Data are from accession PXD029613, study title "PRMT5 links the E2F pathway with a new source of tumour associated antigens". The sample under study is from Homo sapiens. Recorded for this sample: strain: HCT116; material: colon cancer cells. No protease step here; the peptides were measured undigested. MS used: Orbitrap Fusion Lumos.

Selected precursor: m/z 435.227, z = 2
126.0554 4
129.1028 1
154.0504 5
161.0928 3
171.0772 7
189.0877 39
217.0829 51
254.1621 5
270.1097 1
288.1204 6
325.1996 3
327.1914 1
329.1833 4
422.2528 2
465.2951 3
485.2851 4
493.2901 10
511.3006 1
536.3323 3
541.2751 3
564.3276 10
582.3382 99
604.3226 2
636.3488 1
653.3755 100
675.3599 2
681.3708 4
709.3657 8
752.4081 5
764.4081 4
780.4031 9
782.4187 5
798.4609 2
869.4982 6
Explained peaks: y2 +AA (161.0928), y4 +PA (329.1833), y5 +R (485.2851), y6 +P (582.3382), y7 +A (653.3755), y7 2+ (327.1914), y8 +E (782.4187), b2 +SE (217.0829), b3 +A (288.1204), b5 +PR (541.2751), b7 +PA (709.3657), b8 +A (780.4031), y7-NH3 (636.3488), y8-H2O (764.4081), b3-H2O (270.1097), a2 (189.0877), a7 (681.3708), a8 (752.4081), internal PR (254.1621), internal APR (325.1996), internal APRP (422.2528), internal PRPAA (493.2901)
Match: SEAPRPAAA - 99%
PTMs: none; Matched intensity: 89%; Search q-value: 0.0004; Protein match: DNA-directed RNA polymerase I subunit RPA43 (POLR1F, Q3B726); Location: 6-14; Organism: Homo sapiens; Order not fixed by the main ion series: P6-A7